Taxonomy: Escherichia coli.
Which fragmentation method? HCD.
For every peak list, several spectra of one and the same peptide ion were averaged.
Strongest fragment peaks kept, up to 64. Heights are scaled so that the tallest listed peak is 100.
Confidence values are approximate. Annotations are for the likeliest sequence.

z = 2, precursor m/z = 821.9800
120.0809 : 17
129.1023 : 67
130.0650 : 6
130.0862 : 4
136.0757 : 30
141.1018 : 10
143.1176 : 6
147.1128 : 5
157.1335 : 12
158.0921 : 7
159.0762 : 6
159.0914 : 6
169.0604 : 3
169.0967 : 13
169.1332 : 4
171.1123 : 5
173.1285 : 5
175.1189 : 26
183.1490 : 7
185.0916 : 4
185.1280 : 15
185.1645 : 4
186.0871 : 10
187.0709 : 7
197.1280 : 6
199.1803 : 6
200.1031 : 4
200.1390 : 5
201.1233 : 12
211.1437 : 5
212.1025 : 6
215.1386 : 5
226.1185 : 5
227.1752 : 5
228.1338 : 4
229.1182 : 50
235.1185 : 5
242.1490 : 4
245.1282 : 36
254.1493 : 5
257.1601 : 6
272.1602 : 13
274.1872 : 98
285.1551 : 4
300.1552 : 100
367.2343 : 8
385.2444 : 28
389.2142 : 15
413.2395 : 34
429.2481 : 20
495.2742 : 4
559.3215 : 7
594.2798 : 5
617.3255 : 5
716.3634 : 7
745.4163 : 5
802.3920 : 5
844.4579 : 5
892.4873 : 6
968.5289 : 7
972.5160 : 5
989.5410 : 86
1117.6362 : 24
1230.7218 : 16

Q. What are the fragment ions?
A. {"120.08": "immonium F", "157.13": "int. AI-CO", "158.09": "y1-NH3", "159.08": "int. DA-CO", "175.12": "y1", "185.13": "int. AI", "187.07": "int. DA", "199.18": "int. II-CO", "201.12": "a2", "227.18": "int. II", "229.12": "b2", "245.13": "int. PF", "257.16": "y2-NH3", "272.16": "a3", "274.19": "y2", "300.16": "b3", "367.23": "b7-H2O^2", "385.24": "a4", "389.21": "y3", "413.24": "b4", "495.27": "y8^2", "559.32": "y9^2", "617.33": "y5", "716.36": "int. PFKLDD", "745.42": "y6", "892.49": "y7", "972.52": "y8-NH3", "989.54": "y8", "1117.64": "y9", "1230.72": "y10"}

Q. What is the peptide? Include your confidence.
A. IDAIIKPFKLDDVR
Confidence: 99%

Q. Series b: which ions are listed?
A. b2, b3 and b4.

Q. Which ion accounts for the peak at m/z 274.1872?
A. Peak m/z 274.1872 -> y2: the last 2 residues (VR), charge 1+.